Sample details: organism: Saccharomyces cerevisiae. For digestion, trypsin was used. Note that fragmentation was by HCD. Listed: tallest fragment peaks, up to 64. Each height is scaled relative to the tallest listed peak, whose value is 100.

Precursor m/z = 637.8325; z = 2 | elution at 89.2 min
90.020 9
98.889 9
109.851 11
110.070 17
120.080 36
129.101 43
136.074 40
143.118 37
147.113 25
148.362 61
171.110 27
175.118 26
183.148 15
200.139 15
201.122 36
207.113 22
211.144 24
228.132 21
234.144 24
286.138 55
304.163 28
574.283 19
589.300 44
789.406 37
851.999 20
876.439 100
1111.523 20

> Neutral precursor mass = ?
In daltons, 1273.650, from (m/z − 1.00728) × 2.

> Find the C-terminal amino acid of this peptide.
Arginine [R].

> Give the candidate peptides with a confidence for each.
GLDISSIGLDER
Conf.: high, 99%

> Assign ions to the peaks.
[(175.118, "y1 +R"), (304.163, "y2 +E"), (789.406, "y7"), (876.439, "y8 +S"), (171.110, "b2 +GL"), (286.138, "b3 +D"), (143.118, "a2"), (201.122, "internal IS")]

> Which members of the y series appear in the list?
y1, y2, y7 and y8.